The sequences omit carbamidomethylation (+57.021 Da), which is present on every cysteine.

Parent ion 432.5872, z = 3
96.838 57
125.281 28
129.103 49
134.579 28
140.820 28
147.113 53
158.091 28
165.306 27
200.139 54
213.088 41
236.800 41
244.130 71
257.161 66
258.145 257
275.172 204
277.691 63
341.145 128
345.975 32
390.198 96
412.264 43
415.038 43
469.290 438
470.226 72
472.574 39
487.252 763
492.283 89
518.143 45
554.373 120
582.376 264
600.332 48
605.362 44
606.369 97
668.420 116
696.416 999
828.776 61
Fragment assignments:
ion	m/z
y1-H2O	129.103
y1	147.113
internal-PD	213.088
y4^2+	244.130
y2-H2O	257.161
y2-NH3	258.145
y2	275.172
internal-PDQ	341.145
y3	390.198
b4	412.264
b5	469.290
y4-NH3	470.226
y4	487.252
b6	582.376
y5	600.332
a7	668.420
b7	696.416
Peptide matches:
1) ARIAGINIPDQK (confident, 99%)
Modified residues: none
Formula: C56H98N18O17
Monoisotopic mass: 1294.7357 Da
Precursor error: +3.1 ppm
Intensity explained: 80%
Bonds covered: 8 of 11
Measured neutral mass: 1294.740 Da
Residues whose order the peaks leave open: A1-A4

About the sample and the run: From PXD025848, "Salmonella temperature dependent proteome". The sample comes from Salmonella enterica subsp. enterica serovar Typhimurium str. 14028S. The sample: strain: 14028s (NCTC 12023); genotype: wild type; material: whole cell lysate; treatment: growth temperature 20 °C; medium: LB medium. Protein digestion was performed with trypsin. Acquisition was done on Q Exactive.